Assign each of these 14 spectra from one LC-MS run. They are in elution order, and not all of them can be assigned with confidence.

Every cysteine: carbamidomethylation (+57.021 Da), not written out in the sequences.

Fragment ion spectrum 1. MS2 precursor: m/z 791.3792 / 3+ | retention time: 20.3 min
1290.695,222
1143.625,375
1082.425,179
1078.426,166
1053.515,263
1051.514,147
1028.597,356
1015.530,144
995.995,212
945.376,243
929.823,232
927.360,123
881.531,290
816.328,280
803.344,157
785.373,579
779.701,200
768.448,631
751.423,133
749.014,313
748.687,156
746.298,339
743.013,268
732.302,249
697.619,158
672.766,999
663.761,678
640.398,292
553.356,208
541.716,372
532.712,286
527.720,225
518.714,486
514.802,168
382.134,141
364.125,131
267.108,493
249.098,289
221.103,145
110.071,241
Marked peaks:
110.07: imm H
249.10: b2-H2O
267.11: b2
364.13: b3-H2O
382.13: b3
514.80: y8^2+
532.71: b8-H2O^2+
541.72: b8^2+
553.36: y4
663.76: b10-H2O^2+
672.77: b10^2+
746.30: b11^2+
751.42: y6-NH3
768.45: y6
785.37: precursor-H2O^3+
816.33: b6
881.53: y7
927.36: b7-H2O
945.38: b7
996.00: y15^2+
1028.60: y8
1053.52: y16^2+
1082.43: b8
1143.63: y9
1290.70: y10
Likeliest peptide: EHDYRDEHFDFIQSHIRK (0.99)

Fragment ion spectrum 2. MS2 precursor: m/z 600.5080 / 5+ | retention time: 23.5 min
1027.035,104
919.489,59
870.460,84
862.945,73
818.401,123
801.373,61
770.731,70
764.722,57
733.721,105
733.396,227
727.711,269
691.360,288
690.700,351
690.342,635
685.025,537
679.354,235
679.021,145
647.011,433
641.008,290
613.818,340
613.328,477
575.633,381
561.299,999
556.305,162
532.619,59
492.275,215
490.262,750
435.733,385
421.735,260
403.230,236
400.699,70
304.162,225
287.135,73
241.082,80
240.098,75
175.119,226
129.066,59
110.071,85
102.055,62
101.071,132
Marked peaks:
101.07: imm Q
102.06: imm E
110.07: imm H
175.12: y1
287.14: y2-NH3
304.16: y2
400.70: y7-H2O^2+
403.23: y3
435.73: b7^2+
490.26: y4
492.28: b8^2+
532.62: b13^3+
556.31: b9^2+
561.30: y5
575.63: b14^3+
613.33: b15^3+
613.82: b10^2+
647.01: b16^3+
685.03: b17^3+
690.34: y6
727.71: b18^3+
733.40: b6
801.37: y7-NH3
818.40: y7
862.95: b14^2+
870.46: b7
919.49: b15^2+
1027.04: b17^2+
Likeliest peptide: YRQLTAHLQDVNRELTNQQEASVER (0.99)

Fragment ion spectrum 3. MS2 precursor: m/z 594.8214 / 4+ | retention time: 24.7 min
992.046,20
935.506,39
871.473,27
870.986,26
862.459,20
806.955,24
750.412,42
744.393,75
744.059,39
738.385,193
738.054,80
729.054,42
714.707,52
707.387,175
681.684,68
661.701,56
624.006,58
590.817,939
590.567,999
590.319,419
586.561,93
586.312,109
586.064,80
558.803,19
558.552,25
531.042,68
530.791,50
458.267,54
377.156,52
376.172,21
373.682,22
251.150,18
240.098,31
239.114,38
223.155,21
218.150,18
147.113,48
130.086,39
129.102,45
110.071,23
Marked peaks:
110.07: imm H
129.10: y1-H2O
130.09: y1-NH3
147.11: y1
218.15: y2
223.16: int(HI-CO)
239.11: b2-H2O
240.10: b2-NH3
251.15: int(HI)
373.68: b6-H2O^2+
376.17: b3-H2O
377.16: b3-NH3
458.27: y8^2+
530.79: y18^4+
531.04: y18^4+ isotope
590.32: precursor-H2O^4+
590.57: precursor-NH3^4+
590.82: precursor-NH3^4+ isotope
624.01: y16^3+
661.70: y17^3+
707.39: y18^3+
744.06: b19^3+
744.39: b19^3+ isotope
750.41: y13^2+
806.96: y14^2+
870.99: y15^2+
935.51: y16^2+
992.05: y17^2+
Likeliest peptide: QQHIEQLLAERDLERAEVAK (0.90)

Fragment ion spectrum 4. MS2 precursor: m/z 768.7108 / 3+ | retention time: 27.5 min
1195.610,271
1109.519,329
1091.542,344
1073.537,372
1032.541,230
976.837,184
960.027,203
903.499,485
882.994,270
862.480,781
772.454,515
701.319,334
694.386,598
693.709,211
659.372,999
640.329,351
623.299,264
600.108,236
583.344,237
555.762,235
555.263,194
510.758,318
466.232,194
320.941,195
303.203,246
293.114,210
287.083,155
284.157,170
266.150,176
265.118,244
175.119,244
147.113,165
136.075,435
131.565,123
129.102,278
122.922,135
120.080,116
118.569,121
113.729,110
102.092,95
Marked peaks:
129.10: y1-H2O
136.08: imm Y
147.11: y1
303.20: y3
555.26: b10^2+
555.76: b10^2+ isotope
659.37: y7
701.32: b12^2+
772.45: y8
903.50: y9
1032.54: y10
1109.52: b10
1195.61: y11
Likeliest peptide: TKRTGYESGEYEMLGEGLGVK (0.90)

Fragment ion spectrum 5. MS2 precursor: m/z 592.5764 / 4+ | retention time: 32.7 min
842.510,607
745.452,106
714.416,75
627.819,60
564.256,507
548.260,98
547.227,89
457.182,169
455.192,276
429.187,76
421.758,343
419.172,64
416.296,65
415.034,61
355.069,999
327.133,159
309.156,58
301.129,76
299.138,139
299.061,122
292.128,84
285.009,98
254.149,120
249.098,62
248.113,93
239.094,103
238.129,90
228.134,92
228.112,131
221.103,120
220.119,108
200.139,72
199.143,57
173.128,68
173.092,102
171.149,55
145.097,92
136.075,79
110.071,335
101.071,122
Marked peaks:
145.10: a2
173.09: b2
200.14: y3-NH3^2+
254.15: b3-H2O
416.30: y3
421.76: y7^2+
745.45: y6
842.51: y7
Likeliest peptide: ATVVLNIKDENDNVPSIEIRK (0.60)

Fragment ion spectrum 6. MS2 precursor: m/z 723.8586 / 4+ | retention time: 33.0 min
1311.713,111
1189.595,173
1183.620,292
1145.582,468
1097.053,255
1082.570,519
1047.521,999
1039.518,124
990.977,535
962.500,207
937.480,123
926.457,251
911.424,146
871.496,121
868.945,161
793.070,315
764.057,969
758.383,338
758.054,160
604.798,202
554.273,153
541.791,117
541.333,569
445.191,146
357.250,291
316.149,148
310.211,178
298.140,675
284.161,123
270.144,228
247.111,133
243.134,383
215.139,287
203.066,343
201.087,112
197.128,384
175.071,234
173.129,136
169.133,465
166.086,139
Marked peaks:
169.13: int(PV-CO)
175.07: a2
197.13: int(PV)
201.09: int(EA)
203.07: b2
215.14: int(LE-CO)
243.13: int(LE)
284.16: int(SPV)
298.14: b3-H2O
310.21: int(PVL)
316.15: b3
357.25: y3
445.19: b4
541.33: y5
541.79: y10^2+
764.06: y21^3+
793.07: y22^3+
868.95: y16^2+
926.46: y17^2+
990.98: y18^2+
1047.52: y19^2+
1082.57: y10
1097.05: y20^2+
1145.58: y21^2+
1183.62: y11
1311.71: y12
Likeliest peptide: DSLEASPVLEDNSSHKTPDSLEPSPLK (0.99)

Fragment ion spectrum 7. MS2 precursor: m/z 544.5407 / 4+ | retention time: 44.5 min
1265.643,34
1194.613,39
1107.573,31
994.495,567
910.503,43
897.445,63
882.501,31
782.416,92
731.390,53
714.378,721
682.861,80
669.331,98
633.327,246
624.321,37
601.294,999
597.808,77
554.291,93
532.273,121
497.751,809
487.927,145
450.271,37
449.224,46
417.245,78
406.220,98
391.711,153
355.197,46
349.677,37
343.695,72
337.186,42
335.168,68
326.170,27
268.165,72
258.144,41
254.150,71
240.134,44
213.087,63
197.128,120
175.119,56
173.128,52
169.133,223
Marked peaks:
169.13: int(PV-CO)
175.12: y1
197.13: int(PV)
213.09: int(PD)
240.13: int(VAS-H2O)
258.14: int(VAS)
268.17: int(PVA)
326.17: int(DIP)
335.17: y5^2+
355.20: int(PVAS)
391.71: y6^2+
406.22: b7^2+
417.25: y3
449.22: y7^2+
487.93: y13^3+
497.75: y8^2+
532.27: y4
554.29: y9^2+
597.81: y10^2+
601.29: b5
624.32: y11-H2O^2+
633.33: y11^2+
669.33: y5
682.86: y12^2+
714.38: b6
731.39: y13^2+
782.42: y6
882.50: a8
897.45: y7
910.50: b8
994.50: y8
1107.57: y9
1194.61: y10
1265.64: y11
Likeliest peptide: SRLEDIPVASLPDLHDIER (0.99)

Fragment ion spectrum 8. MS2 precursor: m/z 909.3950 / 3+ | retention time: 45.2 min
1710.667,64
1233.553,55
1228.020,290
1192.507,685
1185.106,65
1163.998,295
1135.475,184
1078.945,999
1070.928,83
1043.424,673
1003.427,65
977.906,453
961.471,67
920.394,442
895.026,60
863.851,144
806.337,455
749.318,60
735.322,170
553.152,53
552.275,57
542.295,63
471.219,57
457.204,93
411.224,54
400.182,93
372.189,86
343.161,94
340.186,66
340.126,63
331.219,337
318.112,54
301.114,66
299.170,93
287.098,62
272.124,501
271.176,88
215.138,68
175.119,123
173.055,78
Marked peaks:
173.06: b2
175.12: y1
272.12: b3
299.17: int(AGGL)
318.11: int(AMD)
331.22: y2
343.16: b4
372.19: a5
400.18: b5
457.20: b6
552.28: b7-H2O
735.32: y5
749.32: y12^2+
806.34: y13^2+
863.85: y14^2+
920.39: y15^2+
977.91: y16^2+
1003.43: y8-NH3
1043.42: y17^2+
1078.95: y18^2+
1164.00: y20^2+
1192.51: y21^2+
1228.02: y22^2+
Likeliest peptide: GDVAGGLAMDIDNCSVMAVDCEDRR (0.99)

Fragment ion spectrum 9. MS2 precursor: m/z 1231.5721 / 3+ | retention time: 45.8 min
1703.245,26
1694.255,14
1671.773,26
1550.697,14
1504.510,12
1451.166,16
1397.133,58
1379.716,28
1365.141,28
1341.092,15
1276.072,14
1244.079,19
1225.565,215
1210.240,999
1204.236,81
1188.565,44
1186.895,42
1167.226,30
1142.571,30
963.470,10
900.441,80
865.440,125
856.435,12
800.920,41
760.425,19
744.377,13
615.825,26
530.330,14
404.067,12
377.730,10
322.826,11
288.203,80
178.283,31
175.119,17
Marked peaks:
175.12: y1
288.20: y2
530.33: y4
615.83: y10^2+
744.38: y12^2+
760.43: y6
800.92: y13^2+
856.44: y14-H2O^2+
865.44: y14^2+
900.44: b8
1142.57: b10
1188.57: y30^3+
1210.24: precursor-CH4SO^3+
1225.57: precursor-H2O^3+
1244.08: y21-CH4SO^2+
1276.07: y21^2+
1365.14: y23-CH4SO^2+
1397.13: y23^2+
1694.26: b29-H2O^2+
1703.25: b29^2+
Likeliest peptide: ELRETVGDLEAMNEM[Oxidation]NDELQENARETELELR (0.45); ELRETVGDLEAM[Oxidation]NEMNDELQENARETELELR (0.45)

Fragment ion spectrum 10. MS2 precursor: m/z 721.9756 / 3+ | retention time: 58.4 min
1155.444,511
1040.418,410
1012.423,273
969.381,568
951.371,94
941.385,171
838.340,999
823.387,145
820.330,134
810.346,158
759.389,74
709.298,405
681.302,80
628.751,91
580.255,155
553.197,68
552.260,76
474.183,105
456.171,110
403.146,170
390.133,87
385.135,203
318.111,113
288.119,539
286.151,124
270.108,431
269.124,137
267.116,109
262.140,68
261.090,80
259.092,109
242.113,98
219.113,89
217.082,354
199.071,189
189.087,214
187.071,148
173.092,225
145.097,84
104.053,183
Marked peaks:
104.05: imm M
262.14: y2
267.12: a2
553.20: b4
759.39: y7-CH4SO
823.39: y7
Likeliest peptide: YMEEMADTADAIEM[Oxidation]ATLDK (0.60)

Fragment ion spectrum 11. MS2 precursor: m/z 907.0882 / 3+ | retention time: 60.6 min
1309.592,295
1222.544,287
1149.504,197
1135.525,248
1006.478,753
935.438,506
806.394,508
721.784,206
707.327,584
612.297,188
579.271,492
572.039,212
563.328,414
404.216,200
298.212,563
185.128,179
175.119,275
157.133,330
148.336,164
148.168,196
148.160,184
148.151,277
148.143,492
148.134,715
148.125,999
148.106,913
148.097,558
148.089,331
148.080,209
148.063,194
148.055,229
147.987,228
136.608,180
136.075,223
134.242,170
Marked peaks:
136.08: imm Y
157.13: a2
175.12: y1
185.13: b2
298.21: b3
579.27: y4
707.33: y5
806.39: y6
935.44: y7
1006.48: y8
1135.53: y9
1222.54: y10
1309.59: y11
Likeliest peptide: AILYVAQGTFGECSSEAEVQSWMR (0.90)

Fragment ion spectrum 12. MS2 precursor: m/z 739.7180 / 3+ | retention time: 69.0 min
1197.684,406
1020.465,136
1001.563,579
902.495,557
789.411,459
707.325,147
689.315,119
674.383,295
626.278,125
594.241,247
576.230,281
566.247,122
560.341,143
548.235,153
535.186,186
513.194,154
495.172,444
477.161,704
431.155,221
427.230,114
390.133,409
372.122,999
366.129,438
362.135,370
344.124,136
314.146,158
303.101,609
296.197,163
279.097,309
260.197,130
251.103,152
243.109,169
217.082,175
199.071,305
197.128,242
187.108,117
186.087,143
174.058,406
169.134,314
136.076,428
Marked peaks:
136.08: imm Y
169.13: int(PV-CO)
186.09: int(AN)
197.13: int(PV)
199.07: b2-H2O
217.08: b2
243.11: int(NQ)
251.10: int(SY)
260.20: y2
279.10: int(YD)
296.20: int(PVV)
314.15: int(ANQ)
362.14: b3-H2O
366.13: int(SYD)
427.23: int(IANQ)
477.16: b4-H2O
495.17: b4
560.34: y6
566.25: a5
576.23: b5-H2O
594.24: b5
674.38: y7
689.32: b6-H2O
707.33: b6
789.41: y8
902.50: y9
1001.56: y10
1020.47: b9
1197.68: y12
Likeliest peptide: ESYDVIANQPVVIDNGSGVIK (0.99)

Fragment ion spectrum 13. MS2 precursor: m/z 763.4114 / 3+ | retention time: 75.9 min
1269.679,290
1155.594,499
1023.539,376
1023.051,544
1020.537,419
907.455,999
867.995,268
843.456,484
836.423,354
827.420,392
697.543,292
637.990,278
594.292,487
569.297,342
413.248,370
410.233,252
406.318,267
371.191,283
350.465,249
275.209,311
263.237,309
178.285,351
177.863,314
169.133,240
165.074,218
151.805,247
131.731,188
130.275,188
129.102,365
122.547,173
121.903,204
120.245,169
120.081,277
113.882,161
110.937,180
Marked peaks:
129.10: y1-H2O
275.21: y2
371.19: int(AELG)
569.30: b11-H2O^2+
594.29: y5
827.42: b8
836.42: y7
843.46: y8-CH4SO
907.46: y8
1020.54: y9
1023.05: y19^2+
1155.59: b11
Likeliest peptide: DKGALDNLLSQLIAELGM[Oxidation]DKK (0.90)

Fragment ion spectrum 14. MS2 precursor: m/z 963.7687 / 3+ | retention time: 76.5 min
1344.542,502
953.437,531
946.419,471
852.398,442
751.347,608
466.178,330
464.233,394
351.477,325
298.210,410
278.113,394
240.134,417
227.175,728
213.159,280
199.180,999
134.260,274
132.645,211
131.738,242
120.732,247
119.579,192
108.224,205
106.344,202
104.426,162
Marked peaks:
199.18: a2
227.18: b2
464.23: y4
751.35: y7
852.40: y8
946.42: b8
953.44: y9
1344.54: y12
Likeliest peptide: LIDETQDMLLEMLEDM[Oxidation]TTGTESETK (0.85)

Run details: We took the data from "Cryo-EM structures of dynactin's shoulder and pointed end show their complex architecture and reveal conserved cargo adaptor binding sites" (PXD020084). The sample under study is from Homo sapiens. Recorded for this sample: run type: fraction series; material: purified dynactin complex from brain; treatment: BS3 crosslinking; dose: 1.5 mM BS3; time: 2 hours crosslinking at 4 °C; extract: peptide size exclusion crosslink enrichment; fraction: SEC fraction 10. Digestion: trypsin. The mass spectrometer was Orbitrap Fusion Lumos.